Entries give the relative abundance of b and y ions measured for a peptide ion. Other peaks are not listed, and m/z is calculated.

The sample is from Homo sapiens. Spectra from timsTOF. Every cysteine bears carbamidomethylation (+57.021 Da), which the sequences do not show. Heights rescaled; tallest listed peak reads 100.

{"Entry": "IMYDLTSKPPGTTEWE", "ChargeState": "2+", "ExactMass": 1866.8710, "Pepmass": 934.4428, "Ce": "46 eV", "peak_list": [[245.132, 35, "b2"], [334.140, 33, "y2"], [408.195, 14, "b3"], [463.182, 15, "y3"], [523.222, 50, "b4"], [564.230, 13, "y4"], [636.306, 23, "b5"], [665.278, 12, "y5"], [722.299, 14, "y6"], [737.354, 24, "b6"], [819.352, 19, "y7"], [824.386, 22, "b7"], [916.405, 100, "y8"], [952.481, 19, "b8"], [1044.500, 34, "y9"], [1049.534, 5, "b9"], [1131.532, 18, "y10"], [1146.586, 10, "b10"], [1203.608, 7, "b11"], [1232.579, 39, "y11"], [1304.656, 2, "b12"], [1345.663, 16, "y12"], [1405.703, 8, "b13"], [1460.690, 5, "y13"], [1534.746, 12, "b14"], [1623.754, 5, "y14"]]}

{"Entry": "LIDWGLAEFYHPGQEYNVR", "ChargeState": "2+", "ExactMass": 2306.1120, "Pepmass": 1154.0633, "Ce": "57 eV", "peak_list": [[342.202, 100, "b3"], [528.282, 54, "b4"], [551.294, 48, "y4"], [585.303, 27, "b5"], [698.387, 35, "b6"], [769.424, 16, "b7"], [808.395, 23, "y6"], [865.416, 18, "y7"], [898.467, 30, "b8"], [962.469, 42, "y8"], [1045.535, 62, "b9"], [1099.528, 55, "y9"], [1208.599, 36, "b10"], [1262.591, 41, "y10"], [1345.658, 29, "b11"], [1409.660, 26, "y11"], [1538.702, 35, "y12"], [1609.739, 32, "y13"]]}

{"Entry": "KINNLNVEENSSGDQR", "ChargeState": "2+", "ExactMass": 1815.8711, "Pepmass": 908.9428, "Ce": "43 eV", "peak_list": [[303.178, 100, "y2"], [356.229, 79, "b3"], [697.399, 60, "b6"], [763.333, 36, "y7"], [796.468, 66, "b7"], [892.375, 65, "y8"], [1021.418, 49, "y9"], [1054.553, 67, "b9"], [1120.487, 67, "y10"], [1234.529, 29, "y11"], [1514.708, 10, "b14"]]}

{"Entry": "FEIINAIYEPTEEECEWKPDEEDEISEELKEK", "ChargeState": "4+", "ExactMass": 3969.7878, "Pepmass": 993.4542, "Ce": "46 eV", "peak_list": [[277.118, 68, "b2"], [390.202, 58, "b3"], [517.334, 33, "y4"], [610.306, 67, "y10 2+"], [617.329, 52, "b5"], [646.377, 68, "y5"], [688.366, 48, "b6"], [739.349, 58, "y12 2+"], [801.451, 59, "b7"], [845.389, 76, "y14 2+"], [862.452, 62, "y7"], [909.436, 100, "y15 2+"], [1093.556, 38, "b9"], [1104.578, 52, "y9"], [1147.012, 97, "y18 2+"], [1211.534, 54, "y19 2+"], [1340.576, 41, "y21 2+"], [1439.627, 19, "y23 2+"]]}

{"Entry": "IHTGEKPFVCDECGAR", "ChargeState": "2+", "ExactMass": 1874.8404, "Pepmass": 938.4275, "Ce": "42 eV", "peak_list": [[352.198, 100, "b3"], [538.262, 40, "b5"], [666.357, 72, "b6"], [867.308, 66, "y7"], [910.478, 84, "b8"], [966.377, 28, "y8"], [1210.498, 12, "y10"]]}

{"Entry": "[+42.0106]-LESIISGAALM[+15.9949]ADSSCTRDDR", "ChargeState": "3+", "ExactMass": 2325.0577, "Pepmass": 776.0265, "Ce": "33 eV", "peak_list": [[372.177, 85, "b3"], [485.261, 74, "b4"], [598.345, 61, "b5"], [864.867, 95, "y16 2+"], [921.409, 100, "y17 2+"], [977.951, 35, "y18 2+"]]}

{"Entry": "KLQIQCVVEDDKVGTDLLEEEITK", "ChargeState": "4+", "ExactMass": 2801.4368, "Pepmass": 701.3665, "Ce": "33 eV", "peak_list": [[361.245, 54, "y3"], [370.245, 47, "b3"], [431.232, 66, "y7 2+"], [483.329, 71, "b4"], [611.388, 52, "b5"], [619.330, 43, "y5"], [737.904, 100, "y13 2+"], [748.372, 49, "y6"], [771.418, 94, "b6"], [795.417, 24, "y14 2+"], [861.456, 55, "y7"], [870.487, 46, "b7"], [914.959, 63, "b16 2+"], [917.452, 49, "y16 2+"], [966.986, 51, "y17 2+"], [969.555, 32, "b8"], [971.501, 56, "b17 2+"], [974.540, 89, "y8"], [1096.536, 43, "y19 2+"], [1247.637, 45, "y11"], [1328.673, 15, "b23 2+"]]}

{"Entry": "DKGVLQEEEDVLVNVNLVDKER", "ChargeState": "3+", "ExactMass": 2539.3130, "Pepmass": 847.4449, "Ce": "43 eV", "peak_list": [[301.151, 43, "b3"], [400.219, 64, "b4"], [432.257, 36, "y3"], [437.243, 64, "y7 2+"], [486.777, 100, "y8 2+"], [513.303, 80, "b5"], [543.799, 63, "y9 2+"], [547.283, 32, "y4"], [572.262, 15, "b10 2+"], [593.333, 76, "y10 2+"], [621.796, 85, "b11 2+"], [641.362, 39, "b6"], [646.352, 42, "y5"], [649.875, 84, "y11 2+"], [678.338, 39, "b12 2+"], [727.872, 46, "b13 2+"], [759.436, 32, "y6"], [770.404, 6, "b7"], [784.894, 34, "b14 2+"], [834.428, 75, "b15 2+"], [873.479, 79, "y7"], [885.965, 70, "y15 2+"], [899.447, 36, "b8"], [950.487, 43, "y16 2+"], [972.547, 22, "y8"], [1014.516, 87, "y17 2+"], [1028.490, 33, "b9"], [1055.039, 42, "b19 2+"], [1071.058, 55, "y18 2+"], [1086.590, 36, "y9"], [1120.592, 97, "y19 2+"], [1143.516, 19, "b10"], [1185.659, 53, "y10"], [1242.585, 16, "b11"], [1298.743, 45, "y11"], [1355.669, 52, "b12"], [1568.780, 14, "b14"]]}

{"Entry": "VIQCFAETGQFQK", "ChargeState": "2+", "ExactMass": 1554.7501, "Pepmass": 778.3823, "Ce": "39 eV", "peak_list": [[341.218, 55, "b3"], [422.240, 40, "y3"], [607.320, 52, "y5"], [648.317, 65, "b5"], [708.367, 42, "y6"], [837.410, 8, "y7"], [848.397, 100, "b7"], [908.447, 81, "y8"], [1055.516, 59, "y9"], [1215.546, 19, "y10"], [1343.605, 19, "y11"]]}

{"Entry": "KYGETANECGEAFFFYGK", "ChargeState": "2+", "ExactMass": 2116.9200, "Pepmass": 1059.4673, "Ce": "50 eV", "peak_list": [[349.187, 51, "b3"], [367.198, 44, "y3"], [514.266, 59, "y4"], [579.277, 83, "b5"], [650.314, 34, "b6"], [661.334, 82, "y5"], [764.357, 49, "b7"], [808.403, 100, "y6"], [879.440, 57, "y7"], [893.400, 68, "b8"], [1008.483, 38, "y8"], [1239.495, 62, "b11"]]}